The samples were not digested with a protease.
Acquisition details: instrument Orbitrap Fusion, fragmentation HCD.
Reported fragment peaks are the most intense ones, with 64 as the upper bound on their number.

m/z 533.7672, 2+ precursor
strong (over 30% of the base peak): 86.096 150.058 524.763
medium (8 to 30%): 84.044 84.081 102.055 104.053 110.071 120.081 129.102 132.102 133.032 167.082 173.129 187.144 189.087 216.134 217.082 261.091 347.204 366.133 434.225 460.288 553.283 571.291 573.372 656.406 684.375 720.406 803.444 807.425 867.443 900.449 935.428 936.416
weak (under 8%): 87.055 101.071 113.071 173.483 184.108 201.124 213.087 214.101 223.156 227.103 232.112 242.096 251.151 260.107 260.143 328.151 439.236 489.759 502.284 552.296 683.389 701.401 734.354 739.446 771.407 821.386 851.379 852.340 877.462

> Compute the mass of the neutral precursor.
The value is 1065.520 Da, the product of (m/z − 1.00728) and 2.

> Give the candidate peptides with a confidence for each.
QMSKLISEM - probable

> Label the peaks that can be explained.
mz,ion
84.044,immonium E-H2O
84.081,immonium K-NH3
86.096,immonium L/I
101.071,a1
102.055,immonium E
104.053,immonium M
150.058,y1
173.129,internal-IS-CO
189.087,internal-SE-CO
201.124,internal-IS
216.134,internal-SK
217.082,internal-SE
232.112,a2
242.096,b2-H2O
260.107,b2
261.091,y2-H2O
366.133,y3
524.763,p-H2O++
571.291,b5-NH3
683.389,b6-H2O
684.375,b6-NH3
701.401,b6
771.407,b7-NH3
807.425,y7
900.449,b8-NH3

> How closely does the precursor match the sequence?
The calculated m/z is 533.7672, so the error is 0.0 ppm.

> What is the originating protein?
Gamma-interferon-inducible protein 16 (IFI16, Q16666), residues 374 to 382.